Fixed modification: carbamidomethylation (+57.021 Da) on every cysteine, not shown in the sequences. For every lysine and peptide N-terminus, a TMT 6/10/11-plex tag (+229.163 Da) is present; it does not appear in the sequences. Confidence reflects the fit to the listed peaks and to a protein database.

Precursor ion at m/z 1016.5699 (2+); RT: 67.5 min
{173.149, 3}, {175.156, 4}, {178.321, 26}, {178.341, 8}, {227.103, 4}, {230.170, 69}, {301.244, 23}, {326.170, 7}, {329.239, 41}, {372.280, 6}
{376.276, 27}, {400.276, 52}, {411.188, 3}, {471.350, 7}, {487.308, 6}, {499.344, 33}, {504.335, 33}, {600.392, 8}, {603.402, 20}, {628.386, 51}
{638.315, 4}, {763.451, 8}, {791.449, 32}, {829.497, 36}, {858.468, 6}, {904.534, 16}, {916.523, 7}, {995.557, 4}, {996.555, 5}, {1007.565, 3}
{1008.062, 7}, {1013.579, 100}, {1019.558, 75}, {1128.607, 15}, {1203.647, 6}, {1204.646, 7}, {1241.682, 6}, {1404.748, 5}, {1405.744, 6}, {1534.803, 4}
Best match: VAVEYLDPSPEVQK
Conf.: 99%
Alternative assignments: nothing close
Modified residues: only the fixed ones
Formula: C87[13C]8H152N18[15N]2O28
Explained intensity: 93%
Bonds covered: 12 of 13
Measured neutral mass: 2031.125 Da
Order not fixed by the main ion series: P10-E11
Peak assignments:
y1 376.276
y2 504.335
y3 603.402
y5 829.497
y6 916.523
y7 1013.579
y8 1128.607
y9 1241.682
y10 1404.748
b1 329.239
b2 400.276
b3 499.344
b4 628.386
b5 791.449
b6 904.534
b7 1019.558
b9 1203.647
y2-NH3 487.308
y7-NH3 996.555
a1 301.244
a2 372.280
a3 471.350
a4 600.392
a5 763.451
parent-H2O^2 1007.565
parent-NH3^2 1008.062
int. PE 227.103
int. LDP 326.170
int. PSPE 411.188
int. PSPEVQ 638.315
intact tag 230.170
b9+i 1204.646
y10+i 1405.744

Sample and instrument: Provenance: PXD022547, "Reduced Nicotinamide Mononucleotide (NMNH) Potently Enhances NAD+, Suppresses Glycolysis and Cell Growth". Species: Homo sapiens. Experimental condition: material: cultured cells. The protease used was trypsin. Spectra were acquired by HCD fragmentation; the instrument was Orbitrap Fusion Lumos.